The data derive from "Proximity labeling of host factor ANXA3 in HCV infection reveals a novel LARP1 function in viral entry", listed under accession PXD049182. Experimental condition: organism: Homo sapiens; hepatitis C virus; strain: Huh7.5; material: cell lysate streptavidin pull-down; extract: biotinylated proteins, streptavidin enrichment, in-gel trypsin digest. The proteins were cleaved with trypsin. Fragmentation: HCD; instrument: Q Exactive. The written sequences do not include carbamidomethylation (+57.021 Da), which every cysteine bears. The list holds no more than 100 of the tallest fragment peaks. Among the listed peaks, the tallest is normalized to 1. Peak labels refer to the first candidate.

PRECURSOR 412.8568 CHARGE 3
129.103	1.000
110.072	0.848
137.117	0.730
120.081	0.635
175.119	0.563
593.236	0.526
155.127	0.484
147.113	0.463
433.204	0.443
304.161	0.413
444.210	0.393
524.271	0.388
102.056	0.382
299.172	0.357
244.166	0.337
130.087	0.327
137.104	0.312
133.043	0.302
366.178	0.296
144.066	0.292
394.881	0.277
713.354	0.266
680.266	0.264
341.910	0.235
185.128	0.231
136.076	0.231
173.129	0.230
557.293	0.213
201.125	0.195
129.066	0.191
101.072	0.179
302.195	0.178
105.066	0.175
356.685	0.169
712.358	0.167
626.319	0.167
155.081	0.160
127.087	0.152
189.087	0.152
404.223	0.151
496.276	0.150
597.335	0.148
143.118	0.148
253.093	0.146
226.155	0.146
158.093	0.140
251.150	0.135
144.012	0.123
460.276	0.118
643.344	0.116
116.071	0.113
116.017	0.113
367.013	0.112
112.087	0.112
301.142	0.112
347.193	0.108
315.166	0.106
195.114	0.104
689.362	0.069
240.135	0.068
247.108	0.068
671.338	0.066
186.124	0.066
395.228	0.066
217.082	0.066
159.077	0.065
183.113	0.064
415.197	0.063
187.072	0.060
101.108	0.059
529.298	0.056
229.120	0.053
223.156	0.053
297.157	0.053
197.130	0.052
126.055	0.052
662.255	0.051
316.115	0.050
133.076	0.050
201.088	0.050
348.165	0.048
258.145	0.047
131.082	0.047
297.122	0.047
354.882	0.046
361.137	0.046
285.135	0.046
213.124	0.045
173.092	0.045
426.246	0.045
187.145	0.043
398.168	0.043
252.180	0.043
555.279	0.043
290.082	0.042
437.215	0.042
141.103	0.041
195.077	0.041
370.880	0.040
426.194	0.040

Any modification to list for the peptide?
Modifications to report: none.

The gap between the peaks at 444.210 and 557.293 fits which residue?
Subtraction gives 113.083, which matches the residue mass of leucine or isoleucine (L/I) (113.084).

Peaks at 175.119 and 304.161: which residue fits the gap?
For a gap of 129.042, the match is glutamate (E), with residue mass 129.043.

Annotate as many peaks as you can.
* 175.12 = y1 +R
* 304.16 = y2 +E
* 433.20 = y3 +E
* 593.24 = y4 +C
* 297.12 = y4^2+
* 680.27 = y5 +S
* 186.12 = b2 +KG
* 315.17 = b3 +E
* 444.21 = b4 +E
* 557.29 = b5 +L
* 158.09 = y1-17
* 415.20 = y3-18
* 662.26 = y5-18
* 297.16 = b3-18
* 426.19 = b4-18
* 626.32 = b6-18
* 101.11 = a1
* 529.30 = a5
* 316.12 = int GEE
* 102.06 = immonium E
* 112.09 = immonium R-17
* 133.04 = immonium C(cam)

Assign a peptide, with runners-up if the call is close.
KGEELSCEER (confident)